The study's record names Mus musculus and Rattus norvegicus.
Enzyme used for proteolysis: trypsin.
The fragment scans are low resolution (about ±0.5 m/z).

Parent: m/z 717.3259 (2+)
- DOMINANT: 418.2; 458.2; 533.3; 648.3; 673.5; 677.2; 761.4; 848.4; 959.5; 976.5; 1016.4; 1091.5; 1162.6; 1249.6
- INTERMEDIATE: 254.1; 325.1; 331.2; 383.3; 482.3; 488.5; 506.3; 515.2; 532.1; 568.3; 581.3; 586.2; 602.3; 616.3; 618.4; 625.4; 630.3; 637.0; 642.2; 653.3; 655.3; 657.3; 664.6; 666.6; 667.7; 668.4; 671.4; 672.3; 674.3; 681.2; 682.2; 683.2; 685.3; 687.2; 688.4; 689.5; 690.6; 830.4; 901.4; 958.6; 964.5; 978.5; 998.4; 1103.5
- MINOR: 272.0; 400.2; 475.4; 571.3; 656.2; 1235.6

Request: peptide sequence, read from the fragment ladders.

Precursor record: m/z 717.3259 | charge 2+ | neutral mass 1432.637 Da.

Start at 19.018 (water plus a proton) and follow the y series from the C-terminus:
y(n) 331.2: +312.2 = perhaps R + R
y(n) 418.2: +87.0 = S
y(n) 533.3: +115.1 = D
y(n) 648.3: +115.0 = D
y(n) 761.4: +113.1 = L/I
y(n) 848.4: +87.0 = S
y(n) 976.5: +128.1 = K/Q
y(n) 1091.5: +115.0 = D
y(n) 1162.6: +71.1 = A
y(n) 1249.6: +87.0 = S
Beyond the last y ion, up to the whole peptide (MH+): 184.0 = a gap that fits A + L/I, or P + S (order open)

b ions, from the N-terminus, starting at a proton (1.007):
b(n) 272.0: +271.0 = a gap that fits D + R (order open)
b(n) 458.2: +186.2 = a gap that fits W, or A + D, or E + G, or S + V (order open)
b(n) 586.2: +128.0 = K/Q
b(n) 901.4: +315.2 = a gap that fits E + W (order open)
b(n) 1016.4: +115.0 = D
b(n) 1103.5: +87.1 = S
From the last b ion up to MH+ less water: 312.1 = perhaps R + R

Combined: (184.0 Da)SAD(K/Q)SLDDS(312.2 Da). These steps give only the mass of each gap. Mass does not tell L from I, so L stands for either.

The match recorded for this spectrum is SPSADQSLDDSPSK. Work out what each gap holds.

184.0 = SP (calculated 184.085)
312.2 = PSK (calculated 312.180)
The whole peptide comes to 1432.632 Da, against 1432.637 measured.

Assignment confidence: very high
What each peak is:
- b3-H2O, 254.1
- b3, 272.0
- b4-H2O, 325.1
- y3, 331.2
- y4-H2O, 400.2
- y4, 418.2
- b5, 458.2
- y5-H2O, 515.2
- y5, 533.3
- b6, 586.2
- y12^2+, 625.4
- y6, 648.3
- b7-H2O, 655.3
- y7, 761.4
- y8, 848.4
- b9, 901.4
- y9, 976.5
- b10-H2O, 998.4
- b10, 1016.4
- y10, 1091.5
- b11, 1103.5
- y11, 1162.6
- y12, 1249.6